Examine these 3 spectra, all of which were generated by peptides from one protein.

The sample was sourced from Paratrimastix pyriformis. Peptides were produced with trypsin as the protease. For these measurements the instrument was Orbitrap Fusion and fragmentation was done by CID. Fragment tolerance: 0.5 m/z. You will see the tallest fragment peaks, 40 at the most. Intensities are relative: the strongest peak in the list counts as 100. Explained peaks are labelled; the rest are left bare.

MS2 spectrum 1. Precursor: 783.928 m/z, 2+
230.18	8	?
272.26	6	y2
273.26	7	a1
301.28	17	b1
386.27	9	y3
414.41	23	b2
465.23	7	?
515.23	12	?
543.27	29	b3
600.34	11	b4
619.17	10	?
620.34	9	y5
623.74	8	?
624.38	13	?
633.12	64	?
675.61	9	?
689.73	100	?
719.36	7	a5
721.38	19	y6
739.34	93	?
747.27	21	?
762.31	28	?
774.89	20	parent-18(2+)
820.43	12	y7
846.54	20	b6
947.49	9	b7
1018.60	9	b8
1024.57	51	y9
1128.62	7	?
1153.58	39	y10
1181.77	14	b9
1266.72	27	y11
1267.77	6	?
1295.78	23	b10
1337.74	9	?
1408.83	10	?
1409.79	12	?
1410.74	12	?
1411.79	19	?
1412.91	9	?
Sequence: [TMT6plex]-AIEGFVTAYNPR
Confidence: 99%
Other possibilities: none

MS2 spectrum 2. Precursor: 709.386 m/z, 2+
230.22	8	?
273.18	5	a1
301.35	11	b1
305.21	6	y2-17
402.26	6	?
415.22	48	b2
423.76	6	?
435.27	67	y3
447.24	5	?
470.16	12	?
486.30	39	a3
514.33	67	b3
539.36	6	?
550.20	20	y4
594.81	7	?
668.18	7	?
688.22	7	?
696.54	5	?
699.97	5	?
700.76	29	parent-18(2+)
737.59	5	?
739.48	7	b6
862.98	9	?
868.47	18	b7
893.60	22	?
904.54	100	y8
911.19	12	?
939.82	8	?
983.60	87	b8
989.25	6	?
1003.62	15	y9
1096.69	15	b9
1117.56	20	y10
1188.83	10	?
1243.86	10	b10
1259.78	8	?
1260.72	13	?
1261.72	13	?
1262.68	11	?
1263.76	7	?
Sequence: [TMT6plex]-ANVPGAEDLFR
Confidence: 99%
Other possibilities: none

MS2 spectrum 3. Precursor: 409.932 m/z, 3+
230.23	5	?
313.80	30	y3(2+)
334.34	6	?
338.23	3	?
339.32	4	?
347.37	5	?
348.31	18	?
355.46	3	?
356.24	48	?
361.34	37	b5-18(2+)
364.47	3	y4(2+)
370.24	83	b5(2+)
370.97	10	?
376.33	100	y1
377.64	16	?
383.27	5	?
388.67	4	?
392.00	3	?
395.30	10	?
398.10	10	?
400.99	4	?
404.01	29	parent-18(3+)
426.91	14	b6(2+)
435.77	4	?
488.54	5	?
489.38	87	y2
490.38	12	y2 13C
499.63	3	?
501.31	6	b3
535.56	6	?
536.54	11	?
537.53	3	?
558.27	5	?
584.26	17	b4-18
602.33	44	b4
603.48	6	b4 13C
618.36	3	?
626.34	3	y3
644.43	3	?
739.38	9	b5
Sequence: [TMT6plex]-LASTHIK[TMT6plex]
Confidence: 95%
Other possibilities: none

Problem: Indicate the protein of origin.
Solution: Clathrin heavy chain (PAPYR_10260, A0ABQ8U846).